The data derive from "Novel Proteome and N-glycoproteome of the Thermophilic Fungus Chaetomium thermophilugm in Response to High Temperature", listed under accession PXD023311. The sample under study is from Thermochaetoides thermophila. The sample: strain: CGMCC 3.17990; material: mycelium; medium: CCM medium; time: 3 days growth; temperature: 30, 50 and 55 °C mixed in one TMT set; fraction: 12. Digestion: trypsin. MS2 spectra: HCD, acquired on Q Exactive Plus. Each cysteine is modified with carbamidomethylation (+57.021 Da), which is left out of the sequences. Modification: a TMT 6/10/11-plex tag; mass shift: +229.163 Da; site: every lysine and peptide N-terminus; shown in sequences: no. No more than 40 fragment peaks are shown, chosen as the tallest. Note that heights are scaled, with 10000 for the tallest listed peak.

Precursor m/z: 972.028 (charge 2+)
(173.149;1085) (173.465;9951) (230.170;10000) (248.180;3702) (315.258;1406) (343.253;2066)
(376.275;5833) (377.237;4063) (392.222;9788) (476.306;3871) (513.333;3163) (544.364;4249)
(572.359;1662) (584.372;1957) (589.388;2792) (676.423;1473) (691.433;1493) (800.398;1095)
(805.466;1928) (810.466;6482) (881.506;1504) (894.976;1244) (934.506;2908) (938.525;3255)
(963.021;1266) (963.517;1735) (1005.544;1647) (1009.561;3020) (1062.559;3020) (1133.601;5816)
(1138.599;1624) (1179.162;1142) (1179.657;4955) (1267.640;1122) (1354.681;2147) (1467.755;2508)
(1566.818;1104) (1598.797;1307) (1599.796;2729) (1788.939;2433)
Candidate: FVLSEEAGAPEAHK
Conf.: high
Lower-ranked matches: nothing close
Modified residues: only the fixed ones; Formula: C82[13C]8H141N19[15N]2O26; Theoretical neutral mass: 1942.0566 Da; Matched intensity: 60%; Measured neutral mass: 1942.041 Da
Ions assigned:
m/z 230.170: whole tag
m/z 376.275: y1
m/z 377.237: b1
m/z 476.306: b2
m/z 513.333: y2
m/z 584.372: y3
m/z 589.388: b3
m/z 676.423: b4
m/z 805.466: b5
m/z 810.466: y5
m/z 881.506: y6
m/z 934.506: b6
m/z 938.525: y7
m/z 963.021: precursor-H2O 2+
m/z 963.517: precursor-NH3 2+
m/z 1005.544: b7
m/z 1009.561: y8
m/z 1062.559: b8
m/z 1133.601: b9
m/z 1138.599: y9
m/z 1267.640: y10
m/z 1354.681: y11
m/z 1467.755: y12
m/z 1566.818: y13